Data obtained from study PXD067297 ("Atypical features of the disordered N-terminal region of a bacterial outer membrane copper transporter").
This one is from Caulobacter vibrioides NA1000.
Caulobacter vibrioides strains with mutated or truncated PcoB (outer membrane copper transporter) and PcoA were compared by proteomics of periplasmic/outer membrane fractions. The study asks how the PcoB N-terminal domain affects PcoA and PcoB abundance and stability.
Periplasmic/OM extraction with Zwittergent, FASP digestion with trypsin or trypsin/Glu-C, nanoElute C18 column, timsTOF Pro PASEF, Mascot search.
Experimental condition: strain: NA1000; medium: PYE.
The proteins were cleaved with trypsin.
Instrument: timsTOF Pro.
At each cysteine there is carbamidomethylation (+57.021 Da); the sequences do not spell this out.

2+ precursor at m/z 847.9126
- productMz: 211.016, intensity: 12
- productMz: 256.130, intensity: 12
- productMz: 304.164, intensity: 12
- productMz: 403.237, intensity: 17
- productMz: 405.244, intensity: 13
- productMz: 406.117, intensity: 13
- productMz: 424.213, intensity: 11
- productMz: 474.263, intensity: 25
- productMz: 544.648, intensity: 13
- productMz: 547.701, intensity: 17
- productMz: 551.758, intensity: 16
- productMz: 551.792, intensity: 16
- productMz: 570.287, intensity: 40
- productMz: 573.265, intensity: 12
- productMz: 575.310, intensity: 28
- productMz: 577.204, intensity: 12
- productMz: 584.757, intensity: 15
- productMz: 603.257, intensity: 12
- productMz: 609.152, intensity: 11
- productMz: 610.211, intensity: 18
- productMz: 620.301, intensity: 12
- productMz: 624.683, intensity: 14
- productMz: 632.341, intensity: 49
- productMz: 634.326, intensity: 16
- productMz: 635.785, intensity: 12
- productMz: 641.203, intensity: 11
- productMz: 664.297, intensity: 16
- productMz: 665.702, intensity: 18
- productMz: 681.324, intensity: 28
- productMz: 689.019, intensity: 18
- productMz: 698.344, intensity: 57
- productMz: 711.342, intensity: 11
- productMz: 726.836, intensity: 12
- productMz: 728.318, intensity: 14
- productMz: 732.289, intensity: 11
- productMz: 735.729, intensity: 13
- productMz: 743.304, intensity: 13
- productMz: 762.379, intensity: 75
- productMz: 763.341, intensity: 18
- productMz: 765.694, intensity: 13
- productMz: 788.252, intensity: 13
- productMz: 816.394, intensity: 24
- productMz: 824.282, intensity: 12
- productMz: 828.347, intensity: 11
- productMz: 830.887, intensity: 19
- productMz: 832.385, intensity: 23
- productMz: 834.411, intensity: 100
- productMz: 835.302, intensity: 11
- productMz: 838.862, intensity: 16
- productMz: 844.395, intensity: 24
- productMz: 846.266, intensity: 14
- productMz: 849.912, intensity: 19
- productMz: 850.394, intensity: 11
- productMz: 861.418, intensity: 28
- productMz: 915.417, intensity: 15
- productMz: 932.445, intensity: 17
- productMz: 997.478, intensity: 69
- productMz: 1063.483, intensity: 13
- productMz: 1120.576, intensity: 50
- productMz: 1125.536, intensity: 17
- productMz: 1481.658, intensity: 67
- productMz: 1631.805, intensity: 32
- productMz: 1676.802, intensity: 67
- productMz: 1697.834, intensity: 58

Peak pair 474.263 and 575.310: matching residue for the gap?
The spacing comes out at 101.047. That corresponds to threonine (T), residue mass 101.048.

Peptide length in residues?
15 residues.

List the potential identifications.
VIENNQYAMGTAVER
Match confidence: very high, 99%

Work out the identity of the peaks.
y2 (304.164); y3 (403.237); y4 (474.263); y5 (575.310); y6 (632.341); y8 (834.411); y9 (997.478); y10 (1125.536); y11++ (620.301); b5 (570.287); b6 (698.344); b7 (861.418); b8 (932.445); b9 (1063.483); y8-H2O (816.394); b6-NH3 (681.324); b7-NH3 (844.395); b8-NH3 (915.417)